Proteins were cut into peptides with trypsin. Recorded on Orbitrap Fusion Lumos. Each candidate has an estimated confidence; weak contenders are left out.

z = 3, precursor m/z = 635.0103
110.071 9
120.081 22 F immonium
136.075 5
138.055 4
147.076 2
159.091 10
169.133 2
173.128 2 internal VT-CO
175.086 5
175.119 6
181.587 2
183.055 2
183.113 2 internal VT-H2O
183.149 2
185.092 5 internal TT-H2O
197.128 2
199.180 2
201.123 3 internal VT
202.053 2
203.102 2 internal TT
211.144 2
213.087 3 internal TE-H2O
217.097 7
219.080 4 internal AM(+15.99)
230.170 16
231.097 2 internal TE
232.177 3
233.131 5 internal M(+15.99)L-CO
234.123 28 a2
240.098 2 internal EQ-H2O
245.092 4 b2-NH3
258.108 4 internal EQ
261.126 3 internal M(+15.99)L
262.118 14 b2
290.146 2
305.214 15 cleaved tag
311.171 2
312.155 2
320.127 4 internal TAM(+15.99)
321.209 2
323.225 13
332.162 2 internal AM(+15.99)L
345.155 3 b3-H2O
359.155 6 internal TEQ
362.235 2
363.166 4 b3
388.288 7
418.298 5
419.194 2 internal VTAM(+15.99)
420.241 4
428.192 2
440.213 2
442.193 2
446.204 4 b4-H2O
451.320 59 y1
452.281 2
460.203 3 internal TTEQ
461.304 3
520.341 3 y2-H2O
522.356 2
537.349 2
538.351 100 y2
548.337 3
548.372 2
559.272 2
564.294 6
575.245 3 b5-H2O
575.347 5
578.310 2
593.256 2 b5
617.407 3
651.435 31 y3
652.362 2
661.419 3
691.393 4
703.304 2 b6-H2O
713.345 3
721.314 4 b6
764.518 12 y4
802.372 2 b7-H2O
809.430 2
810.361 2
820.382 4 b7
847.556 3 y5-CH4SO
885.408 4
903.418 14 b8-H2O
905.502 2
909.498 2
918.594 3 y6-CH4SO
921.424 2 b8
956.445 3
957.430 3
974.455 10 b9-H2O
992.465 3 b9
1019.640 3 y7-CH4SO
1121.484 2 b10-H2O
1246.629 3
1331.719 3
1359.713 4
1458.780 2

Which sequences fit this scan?
NFTTEQVTAM(+15.99)LLSK(+304.21), probability 99%

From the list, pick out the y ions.
y1, y2, y3 and y4.

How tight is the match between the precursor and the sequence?
The theoretical value, m/z 635.0104, yields a relative error of -0.1 ppm.